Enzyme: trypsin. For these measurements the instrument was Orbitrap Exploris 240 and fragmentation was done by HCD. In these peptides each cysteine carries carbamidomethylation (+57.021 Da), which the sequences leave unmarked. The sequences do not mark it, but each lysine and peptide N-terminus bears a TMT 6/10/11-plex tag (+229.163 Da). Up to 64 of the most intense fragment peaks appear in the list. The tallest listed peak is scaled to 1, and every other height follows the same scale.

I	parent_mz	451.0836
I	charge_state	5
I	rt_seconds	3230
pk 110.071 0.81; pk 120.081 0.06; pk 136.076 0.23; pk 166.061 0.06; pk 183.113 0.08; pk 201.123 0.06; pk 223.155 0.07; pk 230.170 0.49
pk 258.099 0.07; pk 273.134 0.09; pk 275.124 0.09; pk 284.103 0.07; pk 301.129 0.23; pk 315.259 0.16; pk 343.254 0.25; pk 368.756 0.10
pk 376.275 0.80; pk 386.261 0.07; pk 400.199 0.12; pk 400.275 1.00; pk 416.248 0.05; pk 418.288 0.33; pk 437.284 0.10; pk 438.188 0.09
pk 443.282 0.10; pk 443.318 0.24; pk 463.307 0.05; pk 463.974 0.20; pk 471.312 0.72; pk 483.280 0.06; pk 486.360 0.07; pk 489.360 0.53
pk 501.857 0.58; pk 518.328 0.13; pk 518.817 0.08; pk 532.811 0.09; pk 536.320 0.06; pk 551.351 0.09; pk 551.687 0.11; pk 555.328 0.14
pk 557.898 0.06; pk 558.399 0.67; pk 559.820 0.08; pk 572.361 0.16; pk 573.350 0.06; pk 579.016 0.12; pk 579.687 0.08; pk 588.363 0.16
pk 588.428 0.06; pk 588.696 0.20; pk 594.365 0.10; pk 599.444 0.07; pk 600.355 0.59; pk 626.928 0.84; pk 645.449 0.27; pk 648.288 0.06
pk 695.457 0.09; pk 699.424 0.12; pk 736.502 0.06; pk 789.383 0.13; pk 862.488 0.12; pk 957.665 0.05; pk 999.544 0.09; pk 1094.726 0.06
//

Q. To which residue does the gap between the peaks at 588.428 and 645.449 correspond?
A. For a gap of 57.021, the match is glycine (G), with residue mass 57.021.

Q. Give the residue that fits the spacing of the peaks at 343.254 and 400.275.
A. Subtraction gives 57.021, which matches the residue mass of glycine (G) (57.021).

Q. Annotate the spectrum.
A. 376.275 (y1), 489.360 (y2), 588.428 (y3), 645.449 (y4), 501.857 (y5²⁺), 558.399 (y6²⁺), 626.928 (y7²⁺), 418.288 (y7³⁺), 695.457 (y8²⁺), 463.974 (y8³⁺), 518.328 (y9³⁺), 551.351 (y10³⁺), 594.365 (y11³⁺), 343.254 (b1), 400.275 (b2), 471.312 (b3), 600.355 (b4), 699.424 (b5), 862.488 (b6), 999.544 (b7), 536.320 (b10³⁺), 555.328 (b11³⁺), 315.259 (a1), 443.318 (a3), 572.361 (a4), 273.134 (int(YH-CO)), 275.124 (int(HH)), 301.129 (int(YH)), 400.199 (int(VYH)), 438.188 (int(YHH)), 110.071 (Imm-H), 136.076 (Imm-Y), 230.170 (tag ion), 551.687 (y10³⁺ isotope)

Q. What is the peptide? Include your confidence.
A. IGAEVYHHLKGVIK (0.99)

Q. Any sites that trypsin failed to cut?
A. Number missed: 1, directly after K10.

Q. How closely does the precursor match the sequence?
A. Since the calculated m/z is 451.0837, the error works out to -0.2 ppm.

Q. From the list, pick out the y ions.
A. y1, y2, y3, y4, y5, y6, y7, y8, y9, y10 and y11.